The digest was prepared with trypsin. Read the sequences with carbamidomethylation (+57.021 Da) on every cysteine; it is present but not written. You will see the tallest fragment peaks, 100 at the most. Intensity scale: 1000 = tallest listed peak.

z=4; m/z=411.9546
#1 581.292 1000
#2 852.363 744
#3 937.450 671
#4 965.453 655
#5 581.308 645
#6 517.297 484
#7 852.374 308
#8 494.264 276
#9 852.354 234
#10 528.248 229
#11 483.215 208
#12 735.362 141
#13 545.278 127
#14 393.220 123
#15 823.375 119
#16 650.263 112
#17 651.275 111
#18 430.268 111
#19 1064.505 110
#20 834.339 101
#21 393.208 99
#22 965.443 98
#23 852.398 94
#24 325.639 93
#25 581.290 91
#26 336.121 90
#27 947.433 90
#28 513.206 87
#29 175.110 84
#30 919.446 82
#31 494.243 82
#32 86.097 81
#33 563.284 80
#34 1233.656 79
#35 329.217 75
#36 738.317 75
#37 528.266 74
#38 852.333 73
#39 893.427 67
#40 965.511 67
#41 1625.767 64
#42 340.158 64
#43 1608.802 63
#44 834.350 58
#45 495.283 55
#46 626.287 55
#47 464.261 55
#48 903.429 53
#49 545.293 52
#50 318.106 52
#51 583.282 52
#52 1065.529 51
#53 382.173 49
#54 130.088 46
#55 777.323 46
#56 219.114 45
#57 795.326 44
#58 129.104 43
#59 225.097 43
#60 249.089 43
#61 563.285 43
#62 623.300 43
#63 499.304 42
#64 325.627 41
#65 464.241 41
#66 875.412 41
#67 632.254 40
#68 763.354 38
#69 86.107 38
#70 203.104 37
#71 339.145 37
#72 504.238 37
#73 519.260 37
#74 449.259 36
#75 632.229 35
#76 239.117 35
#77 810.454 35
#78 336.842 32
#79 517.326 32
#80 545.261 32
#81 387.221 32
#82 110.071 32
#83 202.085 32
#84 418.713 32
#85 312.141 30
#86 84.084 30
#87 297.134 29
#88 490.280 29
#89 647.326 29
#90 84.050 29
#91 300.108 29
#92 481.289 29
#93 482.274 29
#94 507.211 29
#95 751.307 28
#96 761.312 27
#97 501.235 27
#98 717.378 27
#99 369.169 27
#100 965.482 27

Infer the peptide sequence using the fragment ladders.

Precursor: m/z 411.9546; charge: 4+; neutral mass: 1643.789 Da.

y series, C-terminal residue first, counted from water plus a proton (19.018):
y 393.220: +374.202 = a gap of unknown composition
y 494.264: +101.044 = T
y 581.292: +87.028 = S
Remainder from the last y ion to MH+: 1063.50 = a gap of unknown composition

b ladder (N-terminus first), start = proton (1.007):
b2 203.104: +202.097 = a mass that would fit A + M, or T + T
b3 340.158: +137.054 = H
b 651.275: +311.117 = a gap of unknown composition
b 738.317: +87.042 = S
b 795.326: +57.009 = G
b 852.363: +57.037 = G
b 965.443: +113.080 = L/I
b 1064.505: +99.062 = V

So far the sequence reads {202.097}H{311.117}SGGLVST{374.202}, with masses in place of the unread parts. L = Leu or Ile.

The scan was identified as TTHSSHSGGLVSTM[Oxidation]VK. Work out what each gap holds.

TT weighs 202.095, for the gap of 202.097.
SSH weighs 311.123, for the gap of 311.117.
M[Oxidation]VK weighs 374.199, for the gap of 374.202.
Peptide mass: 1643.794 Da (calculated).

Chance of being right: 0.99
Labelled peaks: 86.097 [Imm-L/I], 110.071 [Imm-H], 130.088 [y1-NH3], 175.110 [a2], 203.104 [b2], 329.217 [y3-CH4SO], 336.121 [int. STM[Oxidation]], 340.158 [b3], 393.220 [y3], 430.268 [y4-CH4SO], 494.264 [y4], 517.297 [y5-CH4SO], 563.285 [y5-H2O], 581.292 [y5], 651.275 [b6], 738.317 [b7], 777.323 [b8-H2O], 795.326 [b8], 834.350 [b9-H2O], 852.363 [b9], 937.450 [a10], 947.433 [b10-H2O], 965.443 [b10], 1064.505 [b11]